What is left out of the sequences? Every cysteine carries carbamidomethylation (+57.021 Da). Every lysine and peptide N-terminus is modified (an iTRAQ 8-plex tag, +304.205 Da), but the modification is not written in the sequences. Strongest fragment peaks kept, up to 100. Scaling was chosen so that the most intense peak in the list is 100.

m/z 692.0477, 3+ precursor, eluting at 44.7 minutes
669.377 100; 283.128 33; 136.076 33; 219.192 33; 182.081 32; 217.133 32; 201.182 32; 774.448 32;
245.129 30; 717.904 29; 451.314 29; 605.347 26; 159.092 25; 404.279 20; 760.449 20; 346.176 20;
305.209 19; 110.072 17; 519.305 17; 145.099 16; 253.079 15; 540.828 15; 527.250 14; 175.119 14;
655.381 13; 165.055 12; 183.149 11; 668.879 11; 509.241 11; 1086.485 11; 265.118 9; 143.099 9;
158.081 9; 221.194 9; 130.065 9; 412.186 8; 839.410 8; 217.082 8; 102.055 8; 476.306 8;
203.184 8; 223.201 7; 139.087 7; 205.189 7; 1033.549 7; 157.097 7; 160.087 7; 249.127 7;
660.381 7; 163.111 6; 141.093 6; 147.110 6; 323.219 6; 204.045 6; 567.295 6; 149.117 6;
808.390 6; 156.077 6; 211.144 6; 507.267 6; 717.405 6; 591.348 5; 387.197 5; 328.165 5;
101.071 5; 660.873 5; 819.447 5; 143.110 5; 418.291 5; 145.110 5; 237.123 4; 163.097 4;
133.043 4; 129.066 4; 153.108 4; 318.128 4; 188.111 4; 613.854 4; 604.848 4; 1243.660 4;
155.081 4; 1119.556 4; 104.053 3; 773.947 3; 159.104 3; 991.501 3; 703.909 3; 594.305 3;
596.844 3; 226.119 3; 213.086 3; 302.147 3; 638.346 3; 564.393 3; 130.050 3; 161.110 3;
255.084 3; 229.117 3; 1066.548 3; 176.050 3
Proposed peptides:
1. VDKEEQPLPFTY (almost certain)
Molecular formula: C82[13C]14H148N20[15N]2O28; Calculated mass: 2073.1244 Da; Intensity explained: 41%; Cleavages seen: 10 of 11; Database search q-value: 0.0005; Source protein: VWFA domain-containing protein (C7M84_014810, A0A3R7LXG5); Protein's organism: Penaeus vannamei
Ions assigned:
182.08 → y1
283.13 → y2
527.25 → y4
404.28 → b1
519.31 → b2
476.31 → b3^2
540.83 → b4^2
605.35 → b5^2
669.38 → b6^2
717.90 → b7^2
774.45 → b8^2
265.12 → y2-H2O
412.19 → y3-H2O
509.24 → y4-H2O
596.84 → b5-NH3^2
660.38 → b6-H2O^2
660.87 → b6-NH3^2
328.17 → internal PFT-H2O
346.18 → internal PFT
819.45 → internal KEEQ
101.07 → Q immonium
102.06 → E immonium
136.08 → Y immonium

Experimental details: The biological source of the sample is Penaeus vannamei. Conditions of this sample: material: hepatopancreas; treatment: white spot syndrome virus infection; time: 12 h post infection. The digesting enzyme was trypsin. The mass spectrometer used for acquisition was Q Exactive HF.